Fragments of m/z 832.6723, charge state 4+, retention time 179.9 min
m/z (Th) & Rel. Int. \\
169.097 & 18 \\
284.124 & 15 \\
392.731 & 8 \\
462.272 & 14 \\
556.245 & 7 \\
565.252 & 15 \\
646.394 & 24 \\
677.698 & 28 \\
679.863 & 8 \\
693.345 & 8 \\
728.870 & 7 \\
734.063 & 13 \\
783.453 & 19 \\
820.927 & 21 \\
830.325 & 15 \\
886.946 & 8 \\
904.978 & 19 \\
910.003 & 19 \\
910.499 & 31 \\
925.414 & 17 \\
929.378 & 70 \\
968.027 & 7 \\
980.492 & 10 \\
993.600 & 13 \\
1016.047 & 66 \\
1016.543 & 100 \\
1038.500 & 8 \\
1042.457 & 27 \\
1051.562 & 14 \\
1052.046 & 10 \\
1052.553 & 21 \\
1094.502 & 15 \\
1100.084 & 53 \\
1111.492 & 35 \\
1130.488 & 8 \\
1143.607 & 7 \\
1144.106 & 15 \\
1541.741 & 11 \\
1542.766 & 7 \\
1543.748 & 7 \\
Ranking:
* VPGETNTDDLSPAPDAWSRPDIPLHALAMLK: very likely, 90%
Modified residues: none
Formula: C147H231N39O47S
Monoisotopic mass: 3326.6605 Da
Precursor mass error: -0.1 ppm
Share of listed intensity explained: 70%
Bond coverage: 11 of 30
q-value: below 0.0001
Observed mass: 3326.660 Da
Annotated peaks: {"169.097": "int PA", "284.124": "int PGE", "462.272": "y4", "646.394": "y6", "677.698": "y18+++", "783.453": "y7", "910.003": "y16++", "910.499": "y16++ iso1", "929.378": "b9", "993.600": "y9", "1016.047": "y18++", "1016.543": "y18++ iso1", "1042.457": "b10", "1051.562": "y19++", "1100.084": "y20++", "1111.492": "b21++", "1143.607": "y21++", "1144.106": "y21++ iso1"}

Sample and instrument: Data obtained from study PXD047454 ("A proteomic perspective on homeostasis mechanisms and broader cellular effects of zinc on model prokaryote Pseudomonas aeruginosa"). Sample species: Pseudomonas aeruginosa PAO1. Recorded for this sample: material: cells; medium: M9 minimal medium; time: 16 h (mid-log phase). Cleavage enzyme: trypsin. For these measurements the instrument was Q Exactive.